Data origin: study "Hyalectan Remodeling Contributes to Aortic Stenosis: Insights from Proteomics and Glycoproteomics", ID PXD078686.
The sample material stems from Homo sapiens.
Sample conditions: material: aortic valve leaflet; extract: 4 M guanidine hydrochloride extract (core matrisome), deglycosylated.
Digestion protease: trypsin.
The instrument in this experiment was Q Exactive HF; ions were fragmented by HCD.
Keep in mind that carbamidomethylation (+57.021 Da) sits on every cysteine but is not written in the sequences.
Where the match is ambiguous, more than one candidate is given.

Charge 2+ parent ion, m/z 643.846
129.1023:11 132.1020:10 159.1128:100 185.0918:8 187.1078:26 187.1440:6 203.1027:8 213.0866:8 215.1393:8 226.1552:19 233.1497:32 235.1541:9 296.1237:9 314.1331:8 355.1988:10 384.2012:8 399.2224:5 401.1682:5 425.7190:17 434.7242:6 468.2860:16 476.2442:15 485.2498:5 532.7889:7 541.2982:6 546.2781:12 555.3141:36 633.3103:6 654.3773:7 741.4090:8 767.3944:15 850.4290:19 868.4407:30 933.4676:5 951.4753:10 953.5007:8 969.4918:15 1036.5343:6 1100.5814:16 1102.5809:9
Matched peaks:
159.1128 a2
555.3141 PKEIS internal
233.1497 y2
187.1078 b2
226.1552 PK internal
1100.5814 y10
546.2781 y5
132.1020 y1
355.1988 PKE internal
296.1237 PDT-H2O internal
215.1393 y2-H2O
741.4090 b7
213.0866 PD internal
203.1027 TT internal
314.1331 PDT internal
953.5007 b9
185.0918 SP internal
654.3773 b6
633.3103 y6
541.2982 b5
1036.5343 b10-H2O
401.1682 SPDT internal
Possible peptides: {"SVPKEISPDTTL": "high, 99%"}
Modified residues: none
Theoretical neutral mass: 1285.6765 Da
Intensity explained: 63%
Backbone bonds with an ion: 7 of 11
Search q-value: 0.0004
Protein: Biglycan (BGN, P21810)
Location: 83-94
Observed mass: 1285.677 Da